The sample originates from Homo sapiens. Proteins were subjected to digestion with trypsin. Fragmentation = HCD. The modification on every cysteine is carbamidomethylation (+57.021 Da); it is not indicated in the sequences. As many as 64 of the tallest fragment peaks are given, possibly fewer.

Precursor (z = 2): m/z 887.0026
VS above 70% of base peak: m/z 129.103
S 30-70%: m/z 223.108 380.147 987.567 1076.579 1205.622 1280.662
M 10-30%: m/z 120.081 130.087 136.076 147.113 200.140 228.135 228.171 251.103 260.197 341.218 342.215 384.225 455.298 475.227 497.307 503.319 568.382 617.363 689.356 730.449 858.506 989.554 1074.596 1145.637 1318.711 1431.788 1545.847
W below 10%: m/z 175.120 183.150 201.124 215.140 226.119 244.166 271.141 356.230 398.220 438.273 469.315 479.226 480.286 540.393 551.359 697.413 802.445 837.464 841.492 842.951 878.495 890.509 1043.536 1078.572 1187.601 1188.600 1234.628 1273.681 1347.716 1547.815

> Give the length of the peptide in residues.
Residue count: 16.

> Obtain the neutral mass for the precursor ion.
That works out to 1771.991 Da: (m/z − 1.00728) × 2.

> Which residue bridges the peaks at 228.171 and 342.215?
Spacing 114.044 -> asparagine (N), residue mass 114.043.

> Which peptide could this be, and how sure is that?
VKNLIESMQINGSVLK (99%)

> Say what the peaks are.
147.113 y1
260.197 y2
503.319 y5
617.363 y6
730.449 y7
858.506 y8
989.554 y9
1076.579 y10
1205.622 y11
1318.711 y12
1431.788 y13
1545.847 y14
837.464 y15^2+
228.171 b2
342.215 b3
455.298 b4
568.382 b5
129.103 y1-H2O
130.087 y1-NH3
1187.601 y11-H2O
1188.600 y11-NH3
438.273 b4-NH3
551.359 b5-NH3
878.495 precursor-NH3^2+
200.140 int(NL-CO)
228.135 int(NL)
341.218 int(NLI)
356.230 int(KNL)
469.315 int(KNLI)
Likely co-fragmented peptide: VEGTLQASPPGYLTALR (2+, m/z 886.98): y1 175.120, y8 890.509, y9 987.567, y10 1074.596, y11 1145.637